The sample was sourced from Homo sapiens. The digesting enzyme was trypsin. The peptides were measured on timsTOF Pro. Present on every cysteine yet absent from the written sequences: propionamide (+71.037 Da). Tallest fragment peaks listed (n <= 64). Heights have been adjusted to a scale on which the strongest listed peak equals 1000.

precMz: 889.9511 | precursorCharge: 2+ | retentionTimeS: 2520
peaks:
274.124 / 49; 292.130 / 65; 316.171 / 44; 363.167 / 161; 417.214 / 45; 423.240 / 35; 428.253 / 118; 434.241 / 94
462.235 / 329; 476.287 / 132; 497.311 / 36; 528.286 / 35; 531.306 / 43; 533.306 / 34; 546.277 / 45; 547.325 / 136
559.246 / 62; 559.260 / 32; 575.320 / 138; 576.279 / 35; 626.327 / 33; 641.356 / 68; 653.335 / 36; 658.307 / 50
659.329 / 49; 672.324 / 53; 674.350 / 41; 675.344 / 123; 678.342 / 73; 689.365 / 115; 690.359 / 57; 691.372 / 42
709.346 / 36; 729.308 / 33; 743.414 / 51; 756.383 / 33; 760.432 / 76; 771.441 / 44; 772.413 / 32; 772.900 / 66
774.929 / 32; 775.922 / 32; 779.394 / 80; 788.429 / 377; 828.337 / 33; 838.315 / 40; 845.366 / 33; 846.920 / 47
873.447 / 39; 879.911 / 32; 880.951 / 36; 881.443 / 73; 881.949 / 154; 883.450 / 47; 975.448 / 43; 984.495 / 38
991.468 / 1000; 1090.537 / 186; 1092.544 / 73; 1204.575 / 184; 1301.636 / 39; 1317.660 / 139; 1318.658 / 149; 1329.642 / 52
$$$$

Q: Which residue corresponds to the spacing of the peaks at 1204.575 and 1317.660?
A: The gap is 113.085, which matches leucine or isoleucine (L/I), residue mass 113.084.

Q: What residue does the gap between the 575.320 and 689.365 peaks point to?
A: Delta = 114.045; match: asparagine (N) (residue mass 114.043).

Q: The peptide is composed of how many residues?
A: The peptide has 17 residues.

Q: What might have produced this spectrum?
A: FSGAVLNVPDTSDNSKK
Probability: 99%
Next best: n/a

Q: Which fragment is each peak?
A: y4 at 476.287, y6 at 678.342, y7 at 779.394, y9 at 991.468, y10 at 1090.537, y11 at 1204.575, y12 at 1317.660, y12 2+ at 659.329, y15 2+ at 772.900, b3 at 292.130, b4 at 363.167, b5 at 462.235, b6 at 575.320, b7 at 689.365, b8 at 788.429, a5 at 434.241, a6 at 547.325, a8 at 760.432, precursor-H2O 2+ at 880.951, precursor-NH3 2+ at 881.443, y12 M+1 at 1318.658